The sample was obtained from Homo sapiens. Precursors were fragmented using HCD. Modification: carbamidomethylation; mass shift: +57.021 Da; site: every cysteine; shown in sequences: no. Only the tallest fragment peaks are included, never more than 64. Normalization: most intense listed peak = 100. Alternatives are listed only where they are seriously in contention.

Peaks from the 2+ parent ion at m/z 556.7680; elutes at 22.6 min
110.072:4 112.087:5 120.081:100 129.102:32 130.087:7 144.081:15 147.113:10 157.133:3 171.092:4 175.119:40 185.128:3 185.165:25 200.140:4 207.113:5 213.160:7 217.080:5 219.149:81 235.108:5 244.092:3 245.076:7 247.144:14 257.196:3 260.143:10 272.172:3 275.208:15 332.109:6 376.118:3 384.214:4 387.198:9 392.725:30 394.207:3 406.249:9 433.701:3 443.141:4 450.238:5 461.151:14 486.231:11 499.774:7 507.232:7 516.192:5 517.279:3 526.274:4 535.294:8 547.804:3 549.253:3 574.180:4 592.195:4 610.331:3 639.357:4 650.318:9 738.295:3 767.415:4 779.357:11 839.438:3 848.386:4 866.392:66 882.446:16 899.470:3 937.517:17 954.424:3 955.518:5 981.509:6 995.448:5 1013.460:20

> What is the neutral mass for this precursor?
From (m/z − 1.00728) × 2 we get 1111.521 Da.

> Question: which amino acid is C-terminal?
K (lysine).

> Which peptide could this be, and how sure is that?
VFSEDEMKK (99%)

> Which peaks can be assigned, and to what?
imm(F) (120.081), a2 (219.149), y7 (866.392), y1-H2O (129.102), y8 (1013.460), y2 (275.208), b2 (247.144), internal SEDE (461.151), y6 (779.357), y1 (147.113), internal MK (260.143), y5 (650.318), y3 (406.249), y4 (535.294), y1-NH3 (130.087), internal ED (245.076), y8²⁺ (507.232), internal SED (332.109), internal SE (217.080), internal FS-CO (207.113), y8-H2O (995.448), internal FS (235.108), y7-H2O (848.386), internal DEM (376.118), y2-H2O (257.196), y7²⁺ (433.701), y4-H2O (517.279)